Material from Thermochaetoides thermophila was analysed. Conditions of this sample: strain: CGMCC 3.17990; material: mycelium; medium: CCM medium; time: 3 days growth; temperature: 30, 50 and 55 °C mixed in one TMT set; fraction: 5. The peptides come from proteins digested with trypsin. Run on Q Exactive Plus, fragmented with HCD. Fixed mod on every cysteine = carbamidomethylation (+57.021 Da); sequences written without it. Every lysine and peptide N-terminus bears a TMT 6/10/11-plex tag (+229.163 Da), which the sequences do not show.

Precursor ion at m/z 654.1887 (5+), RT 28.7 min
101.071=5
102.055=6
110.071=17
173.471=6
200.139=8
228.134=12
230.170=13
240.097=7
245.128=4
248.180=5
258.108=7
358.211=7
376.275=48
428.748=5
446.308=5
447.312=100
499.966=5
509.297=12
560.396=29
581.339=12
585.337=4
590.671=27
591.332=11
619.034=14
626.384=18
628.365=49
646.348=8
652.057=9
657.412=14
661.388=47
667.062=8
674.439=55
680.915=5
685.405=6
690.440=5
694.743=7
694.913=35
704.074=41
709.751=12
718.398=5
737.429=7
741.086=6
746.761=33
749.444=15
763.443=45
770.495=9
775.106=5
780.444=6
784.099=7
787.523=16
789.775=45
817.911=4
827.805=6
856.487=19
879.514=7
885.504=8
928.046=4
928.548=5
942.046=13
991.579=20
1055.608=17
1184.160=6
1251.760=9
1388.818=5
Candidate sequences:
#1 IRPATLQIEHHPFLVQQELLNLAK (confident, 99%)
Theoretical neutral mass: 3265.9069 Da
Error: +0.1 ppm
Bonds covered: 14 of 23
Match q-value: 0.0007
Source protein: NAD(P)H-dependent D-xylose reductase-like protein (CTHT_0056950, G0SCE7)
Residues: 185-208
Species: Chaetomium thermophilum
Marked peaks:
101.071=5 = immonium Q
102.055=6 = immonium E
110.071=17 = immonium H
173.471=6 = unassigned
200.139=8 = VQ-CO internal
228.134=12 = VQ internal
230.170=13 = tag ion
240.097=7 = QE-H2O internal
245.128=4 = PF internal
248.180=5 = unassigned
258.108=7 = QE internal
358.211=7 = PFL internal
376.275=48 = y1
428.748=5 = unassigned
446.308=5 = unassigned
447.312=100 = y2
499.966=5 = unassigned
509.297=12 = b11+++
560.396=29 = y3
581.339=12 = unassigned
585.337=4 = PFLVQ internal
590.671=27 = b13+++
591.332=11 = unassigned
619.034=14 = unassigned
626.384=18 = b9++
628.365=49 = b14+++
646.348=8 = unassigned
652.057=9 = unassigned
657.412=14 = y4-NH3
661.388=47 = b15+++
667.062=8 = unassigned
674.439=55 = y4
680.915=5 = unassigned
685.405=6 = unassigned
690.440=5 = unassigned
694.743=7 = unassigned
694.913=35 = b10++
704.074=41 = b16+++
709.751=12 = unassigned
718.398=5 = unassigned
737.429=7 = unassigned
741.086=6 = unassigned
746.761=33 = b17+++
749.444=15 = unassigned
763.443=45 = b11++
770.495=9 = y5-NH3
775.106=5 = unassigned
780.444=6 = unassigned
784.099=7 = unassigned
787.523=16 = y5
789.775=45 = b18+++
817.911=4 = unassigned
827.805=6 = unassigned
856.487=19 = unassigned
879.514=7 = unassigned
885.504=8 = b13++
928.046=4 = unassigned
928.548=5 = unassigned
942.046=13 = b14++
991.579=20 = b15++
1055.608=17 = b16++
1184.160=6 = b18++
1251.760=9 = b9
1388.818=5 = b10